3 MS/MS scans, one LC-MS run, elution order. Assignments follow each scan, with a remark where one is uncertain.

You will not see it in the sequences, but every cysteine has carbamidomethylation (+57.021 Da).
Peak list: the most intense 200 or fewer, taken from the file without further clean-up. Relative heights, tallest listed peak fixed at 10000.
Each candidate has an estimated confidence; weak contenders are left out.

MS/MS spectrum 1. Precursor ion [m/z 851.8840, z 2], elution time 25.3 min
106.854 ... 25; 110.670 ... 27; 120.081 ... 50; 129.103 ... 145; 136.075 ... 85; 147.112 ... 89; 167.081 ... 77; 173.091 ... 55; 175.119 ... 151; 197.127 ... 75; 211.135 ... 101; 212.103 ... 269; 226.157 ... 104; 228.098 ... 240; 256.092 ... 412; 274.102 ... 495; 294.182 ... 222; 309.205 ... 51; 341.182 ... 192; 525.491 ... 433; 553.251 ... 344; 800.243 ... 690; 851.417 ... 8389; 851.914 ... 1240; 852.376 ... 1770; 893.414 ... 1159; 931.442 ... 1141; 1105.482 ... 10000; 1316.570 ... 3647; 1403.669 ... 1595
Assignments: y1 (147.11), y2 (294.18), y8 (893.41), y10 (1105.48), y10(2+) (553.25), y12 (1316.57), b3 (274.10), y1-18 (129.10), b3-18 (256.09), int PN (212.10), imm F (120.08)
Ranked matches:
1. DGTLPNPDSTD[-18.0106]NAEFK [20%]
2. DGTLPNPDS[-18.0106]TDNAEFK [5%]
These differ only in where the modification sits.
Neutral mass: 1701.753 Da

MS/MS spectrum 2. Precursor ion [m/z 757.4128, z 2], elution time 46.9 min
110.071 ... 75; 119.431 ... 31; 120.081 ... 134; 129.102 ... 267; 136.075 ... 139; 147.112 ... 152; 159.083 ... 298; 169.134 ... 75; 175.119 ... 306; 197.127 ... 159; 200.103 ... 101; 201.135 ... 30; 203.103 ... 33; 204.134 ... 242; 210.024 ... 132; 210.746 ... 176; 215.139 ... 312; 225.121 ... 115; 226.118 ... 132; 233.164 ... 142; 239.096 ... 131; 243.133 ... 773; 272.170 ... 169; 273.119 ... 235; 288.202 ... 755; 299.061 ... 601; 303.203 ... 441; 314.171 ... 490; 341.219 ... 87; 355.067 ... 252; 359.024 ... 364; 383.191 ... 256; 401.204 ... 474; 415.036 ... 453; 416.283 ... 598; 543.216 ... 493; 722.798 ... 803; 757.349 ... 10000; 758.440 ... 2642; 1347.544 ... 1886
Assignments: y1 (147.11), y2 (204.13), y3 (303.20), y4 (416.28), b2 (243.13), b3 (314.17), b4 (401.20), y1-18 (129.10), b2-18 (225.12), b4-18 (383.19), a2 (215.14), int ASN (273.12), int GAVI (341.22)
Ranked matches:
1. [+27.9949]-TIASNAGVEGAVIVGK [40%]
Neutral mass: 1512.811 Da

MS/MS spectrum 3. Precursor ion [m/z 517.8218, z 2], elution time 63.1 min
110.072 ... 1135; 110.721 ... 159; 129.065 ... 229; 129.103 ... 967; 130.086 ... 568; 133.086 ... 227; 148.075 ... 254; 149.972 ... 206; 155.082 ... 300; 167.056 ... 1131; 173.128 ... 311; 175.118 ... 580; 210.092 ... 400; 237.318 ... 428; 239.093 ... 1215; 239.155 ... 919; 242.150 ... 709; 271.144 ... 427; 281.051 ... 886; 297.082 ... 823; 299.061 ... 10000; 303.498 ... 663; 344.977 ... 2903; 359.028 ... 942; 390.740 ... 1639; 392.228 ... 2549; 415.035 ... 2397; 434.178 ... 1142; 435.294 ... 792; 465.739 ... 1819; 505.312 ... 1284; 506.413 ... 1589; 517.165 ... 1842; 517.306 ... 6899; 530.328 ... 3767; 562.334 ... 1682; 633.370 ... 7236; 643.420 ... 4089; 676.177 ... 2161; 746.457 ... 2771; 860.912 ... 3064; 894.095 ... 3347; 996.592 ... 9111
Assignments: y6 (530.33), y7 (643.42), y8(2+) (390.74), b3 (392.23), b4 (505.31), b5 (562.33), b6 (633.37), b7 (746.46), y1-18 (129.10), y1-17 (130.09), int LGA (242.15), imm H (110.07)
Ranked matches:
1. [+27.9949]-LLHLGALAAK [85%]
PTMs: formylation on the N-terminus; Theoretical neutral mass: 1033.6284 Da; Intensity explained: 33%; Neutral mass: 1033.629 Da

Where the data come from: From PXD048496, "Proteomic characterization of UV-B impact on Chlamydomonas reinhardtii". The analysed material came from Chlamydomonas reinhardtii. Sample conditions: material: cells, membrane-enriched pellet; treatment: UV-B; time: 16 h; medium: High Salt Medium. Digestion was done with trypsin. Measured on Q Exactive HF.